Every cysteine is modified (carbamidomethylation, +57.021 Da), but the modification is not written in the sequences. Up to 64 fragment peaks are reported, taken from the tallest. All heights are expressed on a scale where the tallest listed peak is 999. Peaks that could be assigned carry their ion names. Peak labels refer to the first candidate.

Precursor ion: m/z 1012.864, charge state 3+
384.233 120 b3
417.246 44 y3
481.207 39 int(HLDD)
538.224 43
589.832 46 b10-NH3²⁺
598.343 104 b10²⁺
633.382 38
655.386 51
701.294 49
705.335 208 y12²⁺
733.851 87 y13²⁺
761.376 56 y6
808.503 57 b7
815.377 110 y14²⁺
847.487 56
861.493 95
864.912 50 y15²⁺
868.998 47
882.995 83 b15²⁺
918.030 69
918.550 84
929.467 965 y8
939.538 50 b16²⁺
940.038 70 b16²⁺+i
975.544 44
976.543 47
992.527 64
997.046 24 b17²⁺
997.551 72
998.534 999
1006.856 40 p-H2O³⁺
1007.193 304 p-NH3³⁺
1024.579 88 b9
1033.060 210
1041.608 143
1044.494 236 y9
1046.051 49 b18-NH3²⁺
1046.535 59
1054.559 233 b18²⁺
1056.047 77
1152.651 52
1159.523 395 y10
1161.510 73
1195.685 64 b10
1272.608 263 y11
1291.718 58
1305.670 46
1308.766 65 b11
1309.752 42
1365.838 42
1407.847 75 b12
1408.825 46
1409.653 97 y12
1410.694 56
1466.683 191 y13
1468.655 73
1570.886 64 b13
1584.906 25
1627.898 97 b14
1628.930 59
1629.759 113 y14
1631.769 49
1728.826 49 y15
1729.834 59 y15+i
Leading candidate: LNRPLTLSEK[+43.0058]IVYGHLDDPASQEIER [moderate] or [+43.0058]-LNRPLTLSEKIVYGHLDDPASQEIER [very weak]
The doubt is over which residue is modified.
Protein's organism: Homo sapiens
Measured neutral mass: 3035.570 Da

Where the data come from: Sample from Homo sapiens. The sample: strain: LoVo. Protease used: trypsin. Fragment ions were generated by HCD.